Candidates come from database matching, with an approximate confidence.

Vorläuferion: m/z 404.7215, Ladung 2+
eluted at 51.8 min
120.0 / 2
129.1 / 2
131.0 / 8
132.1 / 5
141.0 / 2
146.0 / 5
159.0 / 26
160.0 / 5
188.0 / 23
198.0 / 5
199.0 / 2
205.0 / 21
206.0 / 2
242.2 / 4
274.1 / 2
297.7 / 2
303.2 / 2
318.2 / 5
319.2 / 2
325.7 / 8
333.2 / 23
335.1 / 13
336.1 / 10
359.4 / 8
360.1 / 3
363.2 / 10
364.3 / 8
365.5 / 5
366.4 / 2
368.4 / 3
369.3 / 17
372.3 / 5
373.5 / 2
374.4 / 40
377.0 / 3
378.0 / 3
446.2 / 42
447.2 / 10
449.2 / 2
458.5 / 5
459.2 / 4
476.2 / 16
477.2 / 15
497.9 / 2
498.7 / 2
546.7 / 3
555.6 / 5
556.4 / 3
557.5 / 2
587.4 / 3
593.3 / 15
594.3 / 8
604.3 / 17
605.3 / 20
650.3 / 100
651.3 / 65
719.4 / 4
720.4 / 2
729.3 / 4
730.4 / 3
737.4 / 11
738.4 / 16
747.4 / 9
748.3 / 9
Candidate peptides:
1. ASGFLKW (99%)
Modified residues: none; Theoretical neutral mass: 807.4279 Da; Explained intensity: 51%; Bonds covered: 6 of 6; Termini: one end was not made by the enzyme; Order not fixed by the main ion series: none
Assignments:
131.0 a_2
141.0 b_2-H2O
188.0 a_3
198.0 b_3-H2O
205.0 y_1
325.7 y_5^2+
333.2 y_2
335.1 a_4
363.2 b_4
369.3 y_6^2+
446.2 y_3
447.2 y_3 isotope
476.2 b_5
587.4 b_6-NH3
593.3 y_4
604.3 b_6
650.3 y_5
719.4 y_6-H2O
737.4 y_6

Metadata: Conditions of this sample: organism: Mus musculus gut microbiota; material: stool; treatment: 15N-labelled diet; mixture: labelled sample plus unlabelled day 0 reference. The proteins underwent trypsin digestion. Recorded with CID fragmentation (instrument: LTQ Orbitrap Elite). Fragment m/z values are accurate only to about 0.5.